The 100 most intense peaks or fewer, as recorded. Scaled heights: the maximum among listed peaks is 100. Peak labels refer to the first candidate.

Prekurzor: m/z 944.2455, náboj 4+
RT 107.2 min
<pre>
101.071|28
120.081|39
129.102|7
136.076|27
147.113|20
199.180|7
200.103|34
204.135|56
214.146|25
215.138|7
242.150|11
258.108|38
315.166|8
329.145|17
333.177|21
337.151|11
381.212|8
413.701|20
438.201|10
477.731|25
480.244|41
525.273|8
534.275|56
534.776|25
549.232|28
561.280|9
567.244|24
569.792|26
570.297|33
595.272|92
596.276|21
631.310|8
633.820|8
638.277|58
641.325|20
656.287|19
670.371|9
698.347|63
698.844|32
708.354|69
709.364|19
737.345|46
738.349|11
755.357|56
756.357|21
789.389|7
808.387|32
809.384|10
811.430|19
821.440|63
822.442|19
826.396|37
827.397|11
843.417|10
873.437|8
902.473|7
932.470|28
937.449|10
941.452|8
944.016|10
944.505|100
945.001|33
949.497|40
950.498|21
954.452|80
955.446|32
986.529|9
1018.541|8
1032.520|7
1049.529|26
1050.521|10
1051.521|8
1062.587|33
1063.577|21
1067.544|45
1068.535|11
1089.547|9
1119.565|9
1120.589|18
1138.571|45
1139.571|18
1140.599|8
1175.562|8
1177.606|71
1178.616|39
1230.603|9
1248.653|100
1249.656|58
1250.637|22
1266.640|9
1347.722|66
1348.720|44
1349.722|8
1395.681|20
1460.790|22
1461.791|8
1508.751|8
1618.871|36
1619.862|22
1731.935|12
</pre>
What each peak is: y1 147.113 | y2 204.135 | y3 333.177 | y4 480.244 | y5 595.272 | y6 708.354 | y7 821.440 | y8 949.497 | y9 1062.587 | y10 1177.606 | y11 1248.653 | y12 1347.722 | y13 1460.790 | y15 1618.871 | y16 1731.935 | b6 656.287 | b7 755.357 | b8 826.396 | b9 954.452 | b10 1067.544 | b11 1138.571 | b12 1266.640 | b13 1395.681 | b14 1508.751 | y1-H2O 129.102 | y3-H2O 315.166 | y8-NH3 932.470 | y19-NH3²⁺ 986.529 | b3-H2O 337.151 | b4-H2O 438.201 | b5-H2O 567.244 | b6-H2O 638.277 | b7-H2O 737.345 | b8-H2O 808.387 | b10-H2O 1049.529 | internal-AQ 200.103 | internal-TL 215.138 | internal-QL 242.150 | internal-QE 258.108 | internal-AQE 329.145 | imm(Q) 101.071 | imm(F) 120.081 | imm(Y) 136.076 | y5 13C 596.276 | y6 13C 709.364 | b7-H2O 13C 738.349 | b7 13C 756.357 | b8-H2O 13C 809.384 | y7 13C 822.442 | b8 13C 827.397 | y8 13C 950.498 | b11 13C 1139.571 | y10 13C 1178.616 | y11 13C 1249.656 | y12 13C 1348.720 | y12 13C2 1349.722 | y13 13C 1461.791 | y15 13C 1619.862
Possible peptides:
1. EPQTEAVAQLAQELYNSGLLGTLVADLQLIDFEGK 0.98
Chemical formula: C168H269N41O57
Theoretical neutral mass: 3772.9411 Da
Mass error: +3.1 ppm
Matched intensity: 70%
Bond coverage: 24 of 34
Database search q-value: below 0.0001
Order taken from the database: E1-A6, Y15-L19, G21-T22

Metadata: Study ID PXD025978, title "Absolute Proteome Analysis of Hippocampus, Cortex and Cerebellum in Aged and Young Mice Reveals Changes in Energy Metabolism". Derived from Mus musculus. Brain regions lysed in SDS; MED FASP digestion with LysC then trypsin without cysteine alkylation; LC-MS/MS on Q Exactive HF; MaxQuant analysis with total protein approach quantification. Sample details: strain: C57BL/10J; extract: SDS lysate, MED FASP LysC and trypsin digest. Digestion was done with trypsin. Data were collected with HCD fragmentation on Q Exactive HF.